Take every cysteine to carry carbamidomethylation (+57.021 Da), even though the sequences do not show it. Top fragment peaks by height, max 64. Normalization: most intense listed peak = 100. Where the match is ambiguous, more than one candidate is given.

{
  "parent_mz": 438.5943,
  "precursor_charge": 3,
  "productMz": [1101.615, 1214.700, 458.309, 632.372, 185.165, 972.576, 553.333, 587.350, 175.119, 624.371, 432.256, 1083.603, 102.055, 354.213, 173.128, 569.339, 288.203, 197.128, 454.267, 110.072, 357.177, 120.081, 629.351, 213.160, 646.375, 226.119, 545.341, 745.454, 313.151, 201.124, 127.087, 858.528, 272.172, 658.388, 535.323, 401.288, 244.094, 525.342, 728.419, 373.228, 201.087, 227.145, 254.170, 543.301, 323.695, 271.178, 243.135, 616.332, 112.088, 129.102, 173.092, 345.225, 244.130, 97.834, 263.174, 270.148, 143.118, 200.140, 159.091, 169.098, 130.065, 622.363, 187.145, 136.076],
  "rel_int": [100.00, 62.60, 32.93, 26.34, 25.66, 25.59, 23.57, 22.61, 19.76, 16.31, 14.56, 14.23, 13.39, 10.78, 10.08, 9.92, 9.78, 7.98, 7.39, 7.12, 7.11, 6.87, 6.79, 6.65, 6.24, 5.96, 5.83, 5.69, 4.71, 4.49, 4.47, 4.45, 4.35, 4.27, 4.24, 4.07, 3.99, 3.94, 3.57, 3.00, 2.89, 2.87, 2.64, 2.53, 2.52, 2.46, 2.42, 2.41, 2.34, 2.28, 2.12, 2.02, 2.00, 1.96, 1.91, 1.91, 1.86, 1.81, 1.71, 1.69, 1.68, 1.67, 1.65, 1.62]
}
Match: VLENLVAFRPR, 99%
Modifications: none
Formula: C60H100N18O15
Monoisotopic mass: 1312.7616 Da
Error: -0.4 ppm
Bonds covered: 8 of 10
Stretches of unproven order: A7-R9
Assignments: 175.12 -> y1 +R | 272.17 -> y2 +P | 646.38 -> y5 +AFR | 323.70 -> y5^2 | 745.45 -> y6 +V | 373.23 -> y6^2 | 858.53 -> y7 +L | 972.58 -> y8 +N | 1101.62 -> y9 +E | 1214.70 -> y10 +L | 213.16 -> b2 +VL | 569.34 -> b5 +ENL | 629.35 -> y5-17 | 728.42 -> y6-17 | 1083.60 -> y9-18 | 185.17 -> a2 | 243.14 -> internal-LE | 244.09 -> internal-EN | 357.18 -> internal-LEN | 102.06 -> E immonium | 112.09 -> R-17 immonium | 120.08 -> F immonium

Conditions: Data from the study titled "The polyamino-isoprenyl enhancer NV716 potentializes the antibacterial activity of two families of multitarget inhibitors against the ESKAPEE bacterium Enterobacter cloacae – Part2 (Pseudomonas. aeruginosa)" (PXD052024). The biological material was derived from Pseudomonas aeruginosa BWHPSA046. The sample: strain: PAO1; material: total cell lysate; extract: streptavidin enrichment of desthiobiotin-clicked proteins. Digestion protease: trypsin. The instrument used was Q Exactive Plus. Fragments with a clear isotope pattern were recalculated as singly charged ions.